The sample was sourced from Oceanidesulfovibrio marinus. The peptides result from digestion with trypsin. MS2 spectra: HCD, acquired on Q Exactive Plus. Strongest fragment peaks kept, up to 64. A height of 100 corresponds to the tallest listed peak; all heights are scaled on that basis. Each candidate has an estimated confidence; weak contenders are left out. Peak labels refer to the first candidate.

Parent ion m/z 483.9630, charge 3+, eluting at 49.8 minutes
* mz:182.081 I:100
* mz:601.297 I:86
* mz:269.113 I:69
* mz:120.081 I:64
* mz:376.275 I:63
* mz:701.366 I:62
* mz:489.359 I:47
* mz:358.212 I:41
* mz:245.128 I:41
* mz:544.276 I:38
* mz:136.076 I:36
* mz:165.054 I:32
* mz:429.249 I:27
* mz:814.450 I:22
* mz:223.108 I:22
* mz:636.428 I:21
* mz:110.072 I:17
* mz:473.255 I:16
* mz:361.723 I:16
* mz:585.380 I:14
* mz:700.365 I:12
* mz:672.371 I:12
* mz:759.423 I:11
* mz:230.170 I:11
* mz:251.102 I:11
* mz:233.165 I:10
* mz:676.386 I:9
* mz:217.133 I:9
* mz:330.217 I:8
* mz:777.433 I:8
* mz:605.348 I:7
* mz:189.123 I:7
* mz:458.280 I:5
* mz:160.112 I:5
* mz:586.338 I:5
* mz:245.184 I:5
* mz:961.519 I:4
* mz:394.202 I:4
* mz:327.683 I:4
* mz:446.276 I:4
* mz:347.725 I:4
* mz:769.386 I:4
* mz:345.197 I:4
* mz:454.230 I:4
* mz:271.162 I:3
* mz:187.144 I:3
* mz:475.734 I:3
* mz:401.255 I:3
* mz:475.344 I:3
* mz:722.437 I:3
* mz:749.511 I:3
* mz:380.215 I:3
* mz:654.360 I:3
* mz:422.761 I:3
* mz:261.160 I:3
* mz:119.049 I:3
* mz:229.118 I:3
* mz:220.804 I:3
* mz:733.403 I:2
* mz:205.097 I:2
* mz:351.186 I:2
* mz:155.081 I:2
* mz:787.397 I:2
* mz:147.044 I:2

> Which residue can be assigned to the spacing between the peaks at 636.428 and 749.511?
Taking the difference yields 113.083, in agreement with leucine or isoleucine (L/I), residue mass 113.084.

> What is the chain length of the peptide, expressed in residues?
A total of 8 residues.

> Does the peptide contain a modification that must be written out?
Yes, namely a TMT 6/10/11-plex tag on the N-terminus and a TMT 6/10/11-plex tag on K8.

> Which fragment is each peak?
376.275 y1 +K(tmt); 489.359 y2 +L; 245.184 y2²⁺; 636.428 y3 +F; 749.511 y4 +I; 345.197 b1 +(tmt)-D; 473.255 b2 +Q; 586.338 b3 +L; 701.366 b4 +D; 814.450 b5 +I; 961.519 b6 +F; 120.081 immonium F; 230.170 cleaved tag

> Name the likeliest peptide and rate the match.
(tmt)-DQLDIFLK(tmt)
Reliability: firm

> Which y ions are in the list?
y1, y2, y3 and y4.